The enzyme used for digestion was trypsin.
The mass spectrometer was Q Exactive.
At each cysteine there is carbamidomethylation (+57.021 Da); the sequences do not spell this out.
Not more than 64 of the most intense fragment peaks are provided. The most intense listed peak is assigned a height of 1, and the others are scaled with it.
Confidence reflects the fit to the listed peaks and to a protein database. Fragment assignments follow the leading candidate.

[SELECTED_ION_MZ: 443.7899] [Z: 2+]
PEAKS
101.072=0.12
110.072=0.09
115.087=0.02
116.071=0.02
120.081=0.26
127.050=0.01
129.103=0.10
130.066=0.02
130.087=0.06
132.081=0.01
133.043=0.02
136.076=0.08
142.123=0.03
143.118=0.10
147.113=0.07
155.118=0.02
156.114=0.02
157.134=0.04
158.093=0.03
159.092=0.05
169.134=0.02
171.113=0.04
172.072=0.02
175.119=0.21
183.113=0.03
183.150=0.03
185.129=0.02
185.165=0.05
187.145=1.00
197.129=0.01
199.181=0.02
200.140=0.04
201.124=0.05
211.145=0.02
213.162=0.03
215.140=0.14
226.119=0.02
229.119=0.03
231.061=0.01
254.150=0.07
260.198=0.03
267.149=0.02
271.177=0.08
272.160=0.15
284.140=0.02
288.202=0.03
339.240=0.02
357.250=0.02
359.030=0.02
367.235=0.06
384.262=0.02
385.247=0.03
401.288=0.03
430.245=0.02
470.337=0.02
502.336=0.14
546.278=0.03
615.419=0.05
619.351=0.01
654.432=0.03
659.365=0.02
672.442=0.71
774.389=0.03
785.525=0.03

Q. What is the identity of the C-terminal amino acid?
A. R, that is, arginine.

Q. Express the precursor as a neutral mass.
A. (m/z − 1.00728) × 2 = 885.565 Da.

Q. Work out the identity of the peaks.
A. [(175.119, "y1"), (288.202, "y2"), (401.288, "y3"), (502.336, "y4"), (615.419, "y5"), (672.442, "y6"), (785.525, "y7"), (215.140, "b2"), (272.160, "b3"), (385.247, "b4"), (158.093, "y1-NH3"), (271.177, "y2-NH3"), (384.262, "y3-NH3"), (654.432, "y6-H2O"), (197.129, "b2-H2O"), (254.150, "b3-H2O"), (367.235, "b4-H2O"), (187.145, "a2"), (357.250, "a4"), (143.118, "internal LG-CO"), (171.113, "internal LG")]

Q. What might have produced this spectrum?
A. TLGLTIIR
Assignment confidence: almost certain

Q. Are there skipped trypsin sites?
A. None.

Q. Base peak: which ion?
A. You are looking at a2 at m/z 187.145, which corresponds to the first 2 residues (TL), charge 1+, minus CO.